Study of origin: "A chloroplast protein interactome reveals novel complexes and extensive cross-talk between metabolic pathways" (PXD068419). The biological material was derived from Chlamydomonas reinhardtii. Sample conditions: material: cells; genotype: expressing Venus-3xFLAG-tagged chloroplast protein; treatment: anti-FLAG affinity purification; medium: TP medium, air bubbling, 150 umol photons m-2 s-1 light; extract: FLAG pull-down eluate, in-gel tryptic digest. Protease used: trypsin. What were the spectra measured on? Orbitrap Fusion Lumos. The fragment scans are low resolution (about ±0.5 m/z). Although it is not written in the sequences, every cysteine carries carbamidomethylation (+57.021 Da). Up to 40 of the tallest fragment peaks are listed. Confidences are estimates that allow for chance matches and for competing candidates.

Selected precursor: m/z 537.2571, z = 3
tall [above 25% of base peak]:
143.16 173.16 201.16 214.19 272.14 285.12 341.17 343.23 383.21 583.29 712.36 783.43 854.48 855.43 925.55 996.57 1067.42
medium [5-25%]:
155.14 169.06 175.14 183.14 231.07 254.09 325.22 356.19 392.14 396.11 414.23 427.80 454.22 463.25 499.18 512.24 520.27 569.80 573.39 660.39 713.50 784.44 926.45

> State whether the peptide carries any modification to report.
The answer is no.

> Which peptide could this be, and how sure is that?
EAAEAAAAAAAEAEHAR - 0.99

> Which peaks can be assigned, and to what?
mz,ion
854.48,y8
783.43,y7
712.36,y6
925.55,y9
201.16,b2
173.16,a2
583.29,y5
855.43,y8 iso1
272.14,b3
343.23,b8(2+)
383.21,y3
996.57,y10
1067.42,y11
454.22,b5-H2O or y9-H2O(2+)
713.50,y6 iso1
784.44,y7 iso1
392.14,y7(2+)
175.14,y1
463.25,y9(2+)
926.45,y9 iso1
427.80,y8(2+)
512.24,y4
254.09,b3-H2O
183.14,b2-H2O
569.80,y12(2+)
499.18,y10(2+)
414.23,b10(2+)